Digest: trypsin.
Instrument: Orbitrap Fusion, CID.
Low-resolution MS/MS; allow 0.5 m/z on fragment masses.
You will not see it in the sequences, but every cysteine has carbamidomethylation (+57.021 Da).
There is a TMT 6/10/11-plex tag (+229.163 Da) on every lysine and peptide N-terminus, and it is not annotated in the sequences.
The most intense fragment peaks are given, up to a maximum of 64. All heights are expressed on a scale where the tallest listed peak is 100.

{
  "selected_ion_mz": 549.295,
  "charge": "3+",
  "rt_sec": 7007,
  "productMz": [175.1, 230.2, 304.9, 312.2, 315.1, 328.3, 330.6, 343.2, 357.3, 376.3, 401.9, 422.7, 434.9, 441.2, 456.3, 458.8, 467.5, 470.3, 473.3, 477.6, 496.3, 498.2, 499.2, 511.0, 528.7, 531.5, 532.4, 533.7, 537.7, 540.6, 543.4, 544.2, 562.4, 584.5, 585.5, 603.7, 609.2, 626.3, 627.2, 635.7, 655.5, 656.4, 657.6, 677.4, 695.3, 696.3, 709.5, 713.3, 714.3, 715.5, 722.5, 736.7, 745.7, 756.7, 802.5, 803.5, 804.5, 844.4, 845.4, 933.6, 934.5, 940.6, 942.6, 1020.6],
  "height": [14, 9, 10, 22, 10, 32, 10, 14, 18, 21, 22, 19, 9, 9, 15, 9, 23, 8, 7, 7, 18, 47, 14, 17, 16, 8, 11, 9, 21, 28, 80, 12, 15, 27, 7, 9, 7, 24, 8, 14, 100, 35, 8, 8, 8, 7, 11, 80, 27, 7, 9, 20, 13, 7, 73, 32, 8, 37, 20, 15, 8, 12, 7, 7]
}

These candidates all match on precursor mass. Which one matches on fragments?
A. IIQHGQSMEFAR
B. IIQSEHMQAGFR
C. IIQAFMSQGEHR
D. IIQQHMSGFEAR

C. Matches (b and y ions) = 9 for A, 7 for B, 19 for C and 9 for D.

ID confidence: 99%
Labelled peaks:
655.5	b4
543.4	precursor-H2O+++
713.3	y6
802.5	b5
498.2	y4
844.4	y7
656.4	b4 isotope
803.5	b5 isotope
328.3	b4++
584.5	b3
714.3	y6 isotope
626.3	y5
467.5	b6++
312.2	y2
845.4	y7 isotope
736.7	b11++
422.7	y7++
496.3	y8++
357.3	y6++
511.0	b7++
933.6	b6
456.3	b2
499.2	y4 isotope
175.1	y1
343.2	b1
441.2	y3
627.2	y5 isotope
934.5	b6 isotope
695.3	y6-H2O
1020.6	b7
585.5	b3 isotope
609.2	y5-NH3